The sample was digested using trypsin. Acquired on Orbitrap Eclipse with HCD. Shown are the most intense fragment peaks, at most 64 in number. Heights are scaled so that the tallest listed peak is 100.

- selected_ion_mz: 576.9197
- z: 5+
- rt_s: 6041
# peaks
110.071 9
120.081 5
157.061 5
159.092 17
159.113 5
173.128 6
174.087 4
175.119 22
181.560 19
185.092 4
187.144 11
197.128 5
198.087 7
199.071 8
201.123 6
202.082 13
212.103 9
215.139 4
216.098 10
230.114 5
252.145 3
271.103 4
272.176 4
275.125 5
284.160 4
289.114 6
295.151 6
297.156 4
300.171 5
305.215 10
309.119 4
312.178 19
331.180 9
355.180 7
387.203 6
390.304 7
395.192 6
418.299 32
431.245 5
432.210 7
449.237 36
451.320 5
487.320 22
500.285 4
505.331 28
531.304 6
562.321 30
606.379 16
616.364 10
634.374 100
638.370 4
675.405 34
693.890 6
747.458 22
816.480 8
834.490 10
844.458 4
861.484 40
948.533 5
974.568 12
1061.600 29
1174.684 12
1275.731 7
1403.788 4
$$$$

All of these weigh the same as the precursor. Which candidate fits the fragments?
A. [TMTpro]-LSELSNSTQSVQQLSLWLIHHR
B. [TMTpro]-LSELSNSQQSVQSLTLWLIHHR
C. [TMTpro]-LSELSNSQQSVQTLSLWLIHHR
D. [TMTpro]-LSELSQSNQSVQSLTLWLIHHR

The peptide is [TMTpro]-LSELSNSQQSVQTLSLWLIHHR (C). The counts of b and y ions that match are 17 for A, 17 for B, 20 for C and 16 for D.

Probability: 0.99
Peaks accounted for: b3 634.374, y6 861.484, y3 449.237, y5 675.405, b1 418.299, y4 562.321, y8 1061.600, b2 505.331, y1 175.119, b4 747.458, b2-H2O 487.320, y2 312.178, imm W 159.092, a3 606.379, int(SN) 202.082, y9 1174.684, y7 974.568, int(TL-CO) 187.144, intact tag 305.215, int(SQ) 216.098, b5 834.490, b3-H2O 616.364, int(QT-H2O) 212.103, imm H 110.071, b5-H2O 816.480, int(SQ-H2O) 198.087, a1 390.304, y10 1275.731, y3-NH3 432.210, y2-NH3 295.151, y8++ 531.304, int(SNS) 289.114, int(LS-CO) 173.128, y11-NH3++ 693.890, int(SLW) 387.203, int(LS) 201.123, y6++ 431.245, int(TL-H2O) 197.128, int(LW) 300.171, int(HH) 275.125, int(QT) 230.114, b6 948.533, int(SNS-H2O) 271.103, y11 1403.788, int(LSLW) 500.285, y10++ 638.370, y6-NH3 844.458, int(LW-CO) 272.176, int(TL) 215.139, int(SN-CO) 174.087